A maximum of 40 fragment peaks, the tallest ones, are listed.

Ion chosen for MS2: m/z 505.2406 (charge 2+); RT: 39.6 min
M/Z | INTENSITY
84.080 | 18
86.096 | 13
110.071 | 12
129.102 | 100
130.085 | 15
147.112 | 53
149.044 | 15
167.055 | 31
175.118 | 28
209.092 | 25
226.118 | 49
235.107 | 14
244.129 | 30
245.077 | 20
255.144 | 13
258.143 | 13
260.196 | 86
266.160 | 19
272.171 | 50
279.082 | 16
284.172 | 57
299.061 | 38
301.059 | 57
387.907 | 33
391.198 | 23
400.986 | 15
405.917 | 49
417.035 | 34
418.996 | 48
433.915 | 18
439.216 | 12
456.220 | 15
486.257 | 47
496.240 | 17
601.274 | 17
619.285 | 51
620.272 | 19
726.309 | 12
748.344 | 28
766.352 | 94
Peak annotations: {"y1": 147.112, "y2": 284.172, "y4": 456.220, "y5": 619.285, "y6": 766.352, "b2": 244.129, "b3": 391.198, "b6": 726.309, "y1-H2O": 129.102, "y1-NH3": 130.085, "y2-H2O": 266.160, "y5-H2O": 601.274, "y6-H2O": 748.344, "y7-NH3++": 439.216, "b2-H2O": 226.118, "precursor-H2O++": 496.240, "Imm-K-NH3": 84.080, "Imm-H": 110.071}
Proposed peptide: DKFYGDHK
How sure: firm, 99%
Modifications: none
Precursor mass error: +0.2 ppm
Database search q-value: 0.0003
Measured neutral mass: 1008.467 Da
Residues the ladder does not order: D1-K2, G5-D6

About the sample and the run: Experimental condition: organism: Saccharomyces cerevisiae. The proteins had been digested by trypsin. Spectra were acquired by HCD fragmentation.